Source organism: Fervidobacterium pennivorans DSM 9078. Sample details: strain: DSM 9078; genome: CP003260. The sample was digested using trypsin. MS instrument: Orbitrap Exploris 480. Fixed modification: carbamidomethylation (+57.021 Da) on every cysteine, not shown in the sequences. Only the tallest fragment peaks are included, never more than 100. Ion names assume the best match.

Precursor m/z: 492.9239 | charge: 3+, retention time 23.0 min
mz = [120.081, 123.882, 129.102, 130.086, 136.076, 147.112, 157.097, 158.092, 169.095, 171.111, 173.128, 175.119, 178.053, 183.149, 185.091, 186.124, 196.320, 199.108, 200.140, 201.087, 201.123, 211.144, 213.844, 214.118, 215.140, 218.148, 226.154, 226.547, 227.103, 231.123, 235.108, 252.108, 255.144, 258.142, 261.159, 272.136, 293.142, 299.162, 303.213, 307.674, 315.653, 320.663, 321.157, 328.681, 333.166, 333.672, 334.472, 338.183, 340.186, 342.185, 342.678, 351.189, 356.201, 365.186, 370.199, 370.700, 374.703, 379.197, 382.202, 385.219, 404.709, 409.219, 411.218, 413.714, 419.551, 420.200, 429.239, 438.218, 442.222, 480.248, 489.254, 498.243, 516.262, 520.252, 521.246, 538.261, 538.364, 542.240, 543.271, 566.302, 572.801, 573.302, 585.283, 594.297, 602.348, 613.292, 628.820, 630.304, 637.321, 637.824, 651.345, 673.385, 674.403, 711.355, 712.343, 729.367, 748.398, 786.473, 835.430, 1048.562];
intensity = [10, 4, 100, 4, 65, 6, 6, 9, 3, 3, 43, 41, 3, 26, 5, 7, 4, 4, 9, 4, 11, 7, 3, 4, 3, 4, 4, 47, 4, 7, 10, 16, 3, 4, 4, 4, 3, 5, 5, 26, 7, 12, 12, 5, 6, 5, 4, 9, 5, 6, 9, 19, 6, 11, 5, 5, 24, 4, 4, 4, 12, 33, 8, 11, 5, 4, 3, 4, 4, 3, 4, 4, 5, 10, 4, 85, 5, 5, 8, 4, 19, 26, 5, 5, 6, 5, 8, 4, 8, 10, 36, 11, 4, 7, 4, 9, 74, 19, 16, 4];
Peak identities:
136.076: Imm-Y
157.097: internal SP-28
158.092: y1-17
175.119: y1
183.149: internal PI-28
185.091: internal SP
186.124: internal NV-28
201.087: internal EA
211.144: internal PI
214.118: internal NV
235.108: internal AY
252.108: internal HN
272.136: b4^2+
321.157: y2-17
338.183: y2
340.186: internal PIE
365.186: b6^2+
374.703: y6^2+
404.709: b7-18^2+
409.219: y3
411.218: b3-18
413.714: b7^2+
516.262: y9-17^2+
520.252: y4-18
538.261: y4
543.271: b4
651.345: y5
711.355: b6-18
712.343: b6-17
729.367: b6
748.398: y6
835.430: y7
Sequence: YKHNVSPIEAYR
P(correct): 98%
Lower-ranked matches: none found
Intensity explained: 49%; Bond coverage: 8 of 11; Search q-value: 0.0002; From protein: Alpha-galactosidase (Ferpe_0846, H9UBR9); Position in protein: 343-354; Taxon: Fervidobacterium pennivorans